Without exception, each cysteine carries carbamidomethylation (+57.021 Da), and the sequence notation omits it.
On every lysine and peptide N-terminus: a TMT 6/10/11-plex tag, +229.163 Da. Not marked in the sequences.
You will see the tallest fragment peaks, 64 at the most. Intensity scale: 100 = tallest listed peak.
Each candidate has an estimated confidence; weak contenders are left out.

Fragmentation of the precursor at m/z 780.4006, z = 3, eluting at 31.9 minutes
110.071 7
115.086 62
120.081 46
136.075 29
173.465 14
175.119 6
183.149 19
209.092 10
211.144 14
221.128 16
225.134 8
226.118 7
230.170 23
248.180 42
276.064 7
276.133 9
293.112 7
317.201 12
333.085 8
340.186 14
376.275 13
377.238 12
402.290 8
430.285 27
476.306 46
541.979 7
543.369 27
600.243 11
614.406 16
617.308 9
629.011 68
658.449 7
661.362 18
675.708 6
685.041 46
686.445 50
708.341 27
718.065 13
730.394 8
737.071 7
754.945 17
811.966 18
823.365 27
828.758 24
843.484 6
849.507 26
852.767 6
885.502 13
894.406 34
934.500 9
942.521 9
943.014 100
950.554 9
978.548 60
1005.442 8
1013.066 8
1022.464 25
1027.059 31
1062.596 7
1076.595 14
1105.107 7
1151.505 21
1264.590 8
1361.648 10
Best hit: FVPIYEPLEQADSNANFR
Posterior probability: 0.99
Modified residues: only the fixed ones
Chemical formula: C104[13C]4H160N25[15N]O32
Calculated mass: 2338.1797 Da
Share of listed intensity explained: 38%
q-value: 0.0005
Labelled peaks:
* 978.55 = b6
* 686.45 = b4
* 120.08 = imm(F)
* 476.31 = b2
* 894.41 = y8
* 136.08 = imm(Y)
* 823.37 = y7
* 708.34 = y6
* 849.51 = b5
* 1022.46 = y9
* 230.17 = tag ion
* 1151.51 = y10
* 340.19 = internal EPL
* 377.24 = b1
* 1361.65 = y12
* 950.55 = a6
* 1005.44 = y9-NH3
* 1264.59 = y11
* 658.45 = a4
* 175.12 = y1

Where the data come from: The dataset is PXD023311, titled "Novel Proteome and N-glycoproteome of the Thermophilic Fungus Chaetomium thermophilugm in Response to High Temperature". Sample origin: Thermochaetoides thermophila. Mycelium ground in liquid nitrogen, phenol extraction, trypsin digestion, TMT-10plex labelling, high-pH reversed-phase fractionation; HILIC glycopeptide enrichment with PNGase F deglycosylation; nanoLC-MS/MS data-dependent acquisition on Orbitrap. Recorded for this sample: strain: CGMCC 3.17990; material: mycelium; medium: CCM medium; time: 3 days growth; temperature: 30, 50 and 55 °C mixed in one TMT set; fraction: 16. The peptides result from digestion with trypsin. Data were collected with HCD fragmentation on Q Exactive Plus.